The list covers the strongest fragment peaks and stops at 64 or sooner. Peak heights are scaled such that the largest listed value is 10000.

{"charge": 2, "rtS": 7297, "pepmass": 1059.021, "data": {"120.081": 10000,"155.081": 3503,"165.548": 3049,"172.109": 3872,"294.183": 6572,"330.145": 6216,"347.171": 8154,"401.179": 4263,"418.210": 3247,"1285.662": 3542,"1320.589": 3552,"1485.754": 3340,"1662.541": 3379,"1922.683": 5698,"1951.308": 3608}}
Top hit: QAFAYVLNQDQMVSEVFK [about even, 60%]
Observed mass: 2116.027 Da
Interpreted peaks:
- y2+, 294.183
- b3+, 347.171
- b4+, 418.210
- b3-NH3+, 330.145
- b4-NH3+, 401.179
- a2+, 172.109
- immonium F, 120.081

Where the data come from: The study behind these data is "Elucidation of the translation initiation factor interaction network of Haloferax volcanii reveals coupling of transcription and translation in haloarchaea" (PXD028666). Derived from Haloferax volcanii. The sample: material: cytoplasmic extract, nickel affinity eluate; extract: His6-tag co-affinity isolation, tryptic digest. Protease used: trypsin. Mass spectrometer: LTQ Orbitrap Velos. Fragmentation method: HCD.